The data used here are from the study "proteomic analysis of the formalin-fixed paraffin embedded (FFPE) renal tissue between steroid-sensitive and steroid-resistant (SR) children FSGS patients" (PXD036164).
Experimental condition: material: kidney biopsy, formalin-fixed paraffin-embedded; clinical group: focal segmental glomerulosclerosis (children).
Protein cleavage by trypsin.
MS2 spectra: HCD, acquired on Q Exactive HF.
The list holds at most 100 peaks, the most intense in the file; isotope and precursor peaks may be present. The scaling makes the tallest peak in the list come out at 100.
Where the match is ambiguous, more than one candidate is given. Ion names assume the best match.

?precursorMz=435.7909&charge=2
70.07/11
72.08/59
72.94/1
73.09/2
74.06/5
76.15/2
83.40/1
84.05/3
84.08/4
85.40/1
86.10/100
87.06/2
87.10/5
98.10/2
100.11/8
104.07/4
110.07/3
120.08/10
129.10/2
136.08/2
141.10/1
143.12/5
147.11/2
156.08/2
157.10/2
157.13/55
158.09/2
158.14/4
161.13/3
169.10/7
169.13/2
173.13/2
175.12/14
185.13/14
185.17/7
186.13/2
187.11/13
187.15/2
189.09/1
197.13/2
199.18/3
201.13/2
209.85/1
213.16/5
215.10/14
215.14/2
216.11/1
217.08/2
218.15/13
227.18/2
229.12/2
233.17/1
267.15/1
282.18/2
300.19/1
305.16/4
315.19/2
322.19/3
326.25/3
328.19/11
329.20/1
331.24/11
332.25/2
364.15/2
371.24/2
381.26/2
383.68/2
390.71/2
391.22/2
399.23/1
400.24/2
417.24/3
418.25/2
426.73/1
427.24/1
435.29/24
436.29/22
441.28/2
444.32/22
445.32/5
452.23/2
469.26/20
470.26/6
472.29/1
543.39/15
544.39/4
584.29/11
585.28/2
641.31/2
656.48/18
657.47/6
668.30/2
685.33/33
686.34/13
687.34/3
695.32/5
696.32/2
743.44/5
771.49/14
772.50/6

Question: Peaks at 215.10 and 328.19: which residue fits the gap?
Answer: Delta = 113.09; match: leucine or isoleucine (L/I) (residue mass 113.08).

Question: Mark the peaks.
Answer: {"72.08": "immonium V", "73.09": "immonium V isotope", "84.08": "immonium K-NH3", "86.10": "immonium L/I", "87.10": "immonium L/I isotope", "129.10": "y1-H2O", "147.11": "y1", "187.11": "a2", "199.18": "LL-CO internal", "201.13": "DL-CO internal", "215.10": "b2", "216.11": "b2 isotope", "227.18": "LL internal", "229.12": "DL internal", "300.19": "a3", "328.19": "b3", "441.28": "b4", "543.39": "y5", "544.39": "y5 isotope", "656.48": "y6", "657.47": "y6 isotope", "771.49": "y7", "772.50": "y7 isotope"}

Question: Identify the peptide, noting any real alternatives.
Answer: {"VDLLGLLK": "fairly confident, 95%"}

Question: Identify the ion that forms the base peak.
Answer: The identity of the m/z 86.10 peak is immonium L/I: the immonium ion of leucine or isoleucine.

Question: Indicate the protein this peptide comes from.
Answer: Dedicator of cytokinesis protein 1 (DOCK1, Q14185), residues 617 to 624.

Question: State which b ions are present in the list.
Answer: b2, b3 and b4.